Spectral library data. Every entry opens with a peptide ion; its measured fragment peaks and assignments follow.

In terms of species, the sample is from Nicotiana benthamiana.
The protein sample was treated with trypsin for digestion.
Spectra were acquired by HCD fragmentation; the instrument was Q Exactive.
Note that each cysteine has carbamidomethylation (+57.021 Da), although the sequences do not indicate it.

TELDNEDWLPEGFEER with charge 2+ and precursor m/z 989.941
173.13	5	?
175.12	11	y1
193.10	7	?
199.18	4	?
203.10	7	a2
204.09	3	?
226.12	5	?
227.17	3	?
231.10	14	b2
238.12	5	?
244.09	3	int NE
263.14	19	?
304.16	6	y2
343.16	5	int LDN
349.15	6	?
359.12	3	int DNE
433.20	3	y3
459.21	3	b4
556.23	3	b5-NH3
559.31	3	?
562.29	3	?
587.24	3	?
637.29	11	y5
667.26	3	?
685.27	4	b6-NH3
702.30	4	b6
807.37	4	?
817.32	6	b7
818.30	3	?
819.40	3	?
846.36	5	y7-NH3
863.39	100	y7
886.40	4	?
943.46	4	?
959.45	5	y8-NH3
960.43	3	?
973.45	3	?
975.41	3	a8
976.47	22	y8
983.49	5	?
986.38	4	b8-NH3
1003.40	4	b8
1098.47	4	b9-H2O
1145.56	3	?
1158.55	4	?
1159.53	3	?
1162.55	16	y9
1203.58	6	?
1209.56	3	?
1240.60	3	?
1246.61	3	?
1259.55	4	y10-H2O
1260.57	3	y10-NH3
1277.57	18	y10
1279.57	3	?
1310.60	4	?
1331.67	5	?
1406.61	7	y11
1407.63	4	?
1423.67	4	?
1446.65	4	?
1520.65	6	y12
1632.75	9	?
1635.69	7	y13
P(correct): 99%

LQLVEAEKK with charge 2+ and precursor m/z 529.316
157.13	6	?
159.11	12	?
161.09	7	?
171.11	10	?
173.13	7	?
175.12	30	?
185.16	10	?
186.12	6	?
187.11	13	?
187.14	6	?
189.09	7	?
197.13	12	?
201.09	8	?
201.12	9	?
204.13	17	?
213.16	10	?
214.15	13	a2
225.12	28	b2-NH3
240.13	13	?
242.15	73	b2
246.18	13	?
253.09	21	?
253.17	7	?
258.14	7	?
270.18	7	?
275.21	22	y2
284.19	7	?
287.67	8	?
303.20	8	?
311.17	7	?
341.22	8	int QLV
343.23	9	?
355.23	20	b3
364.12	13	?
382.13	13	?
409.22	6	?
463.77	13	y8-H2O 2+
464.26	20	y8-NH3 2+
464.76	9	?
475.28	12	y4
489.22	6	?
511.30	7	?
511.79	8	?
512.29	10	?
520.79	6	?
604.33	28	y5
698.38	28	?
699.37	12	?
703.40	38	y6
704.39	11	?
736.28	8	?
737.28	9	?
745.38	21	?
788.40	7	?
812.43	58	?
816.48	100	y7
844.44	11	?
850.37	8	?
883.50	25	?
884.49	8	?
911.49	20	?
912.48	10	?
927.50	15	?
944.53	6	?
P(correct): 99%

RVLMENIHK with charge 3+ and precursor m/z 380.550
155.08	12	?
156.08	9	?
157.11	6	?
157.13	9	?
159.08	12	?
159.09	10	?
169.13	6	?
171.11	9	?
173.13	9	?
175.12	30	?
199.18	6	?
201.12	8	?
213.13	9	?
217.15	8	?
226.15	7	?
228.18	15	a2
235.12	8	?
235.14	92	?
237.13	6	?
244.16	62	?
251.15	12	?
254.89	11	?
256.18	37	b2
263.14	21	?
266.16	17	y2-H2O
268.88	8	?
284.17	32	y2
286.67	7	?
288.20	13	?
329.19	10	?
341.26	32	a3
348.20	11	?
352.81	8	?
359.24	9	?
363.23	6	?
369.26	100	b3
378.21	6	?
397.26	6	y3
425.26	15	?
430.24	8	?
447.27	12	?
462.27	7	?
472.31	18	a4
500.30	35	b4
511.30	14	y4
518.31	8	?
531.26	12	?
572.33	10	?
575.30	9	?
590.33	11	?
595.26	9	?
601.35	6	a5
605.31	7	?
607.35	16	?
619.35	7	?
622.33	14	y5-H2O
623.32	9	y5-NH3
629.35	13	b5
640.34	17	y5
645.39	6	?
646.31	30	?
647.35	45	?
660.36	6	?
743.38	10	b6
P(correct): 99%

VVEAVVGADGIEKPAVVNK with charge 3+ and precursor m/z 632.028
171.11	13	?
171.15	100	a2
173.09	10	?
173.13	11	?
175.12	41	?
181.10	17	?
185.13	11	?
187.14	11	?
199.14	53	b2
201.09	24	?
201.12	13	?
215.14	15	?
216.10	12	?
226.12	13	?
229.12	11	?
261.15	24	y2
268.13	11	?
269.12	35	?
286.15	29	?
292.13	45	?
300.15	36	int VEA
328.19	15	b3
360.22	12	y3
369.18	12	?
391.20	11	?
397.20	23	?
399.22	35	b4
489.75	10	?
498.29	12	b5
560.28	20	?
567.80	42	?
609.33	11	?
610.32	15	?
623.32	37	?
623.82	48	?
627.38	27	y6
649.36	33	y13 2+
675.33	13	?
698.89	46	y14 2+
701.40	17	?
748.92	10	?
758.33	10	?
761.37	13	?
762.37	22	?
763.39	15	?
772.43	24	?
773.42	12	?
783.94	12	y16 2+
793.40	15	?
848.46	21	y17 2+
850.44	12	?
868.43	34	?
871.51	22	?
884.51	20	y8
970.57	25	?
972.53	15	?
976.50	15	?
978.50	75	?
1037.55	10	?
1050.54	11	?
1054.63	16	y10
1089.53	12	?
1170.65	11	?
1297.71	21	y13
P(correct): 99%

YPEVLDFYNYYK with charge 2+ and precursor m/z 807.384
157.10	10	?
159.09	31	?
173.13	19	?
175.12	31	?
183.11	12	?
183.15	17	?
185.09	11	?
185.16	12	?
187.14	18	?
199.11	35	int PE-CO
199.18	9	?
201.12	25	int EV-CO
209.09	10	int PE-H2O
211.14	11	?
212.10	9	?
215.14	22	?
216.10	10	?
217.13	16	?
225.12	13	?
227.10	100	int PE
228.13	10	?
229.12	15	int EV
233.13	47	a2
245.13	18	?
261.12	43	b2
278.11	11	int YN
300.15	10	?
310.18	28	y2
316.16	23	?
326.17	70	int PEV
373.19	9	?
390.16	63	b3
409.21	13	?
439.26	11	int PEVL
441.18	14	int YNY
461.24	16	a4
473.24	19	y3
489.23	21	b4
554.28	17	int PEVLD
577.28	60	?
587.28	22	y4
593.31	14	?
703.27	9	?
717.35	14	b6
722.86	10	?
725.85	41	y11 2+
750.34	24	y5
788.42	12	?
816.36	12	?
897.41	49	y6
905.45	15	?
987.54	10	?
1012.44	60	y7
1088.55	12	?
1125.52	86	y8
1142.51	9	?
1154.53	14	?
1185.60	46	?
1224.59	62	y9
1272.64	16	?
1273.64	16	?
1335.63	11	y10-H2O
1353.64	54	y10
1450.68	15	y11
P(correct): 99%

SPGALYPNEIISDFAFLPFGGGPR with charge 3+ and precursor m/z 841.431
152.48	3	?
155.08	4	int PG
159.09	13	?
169.10	4	?
173.09	9	?
175.12	14	y1
183.15	4	?
185.16	7	?
186.12	4	?
199.18	5	?
201.12	10	int IS
205.06	5	?
213.16	6	?
215.14	6	?
217.08	4	?
219.11	4	int FA
221.19	4	?
228.13	4	?
233.16	4	int FL-CO
242.11	4	b3
249.16	6	?
254.15	4	?
261.16	4	int FL
262.15	4	?
329.19	4	y3
341.14	10	int PNE
344.18	4	y7 2+
348.19	4	?
357.20	4	?
426.24	7	b5
443.24	5	y5
454.23	8	int PNEI
465.22	5	?
522.27	5	?
578.31	16	?
589.30	13	b6
590.31	14	y6
596.93	4	?
633.30	11	?
670.33	7	y7-NH3
687.35	100	y7
687.47	6	?
733.36	5	?
745.89	4	?
769.38	6	?
800.44	24	y8
920.39	6	?
929.44	19	b9
930.45	6	?
947.51	44	y9
963.44	6	?
973.46	6	?
1018.55	27	y10
1019.53	11	?
1042.52	32	b10
1155.60	9	b11
1165.61	5	y11
1201.58	12	?
1213.68	7	?
1357.65	21	b13
1367.66	10	y13
1368.69	7	?
P(correct): 99%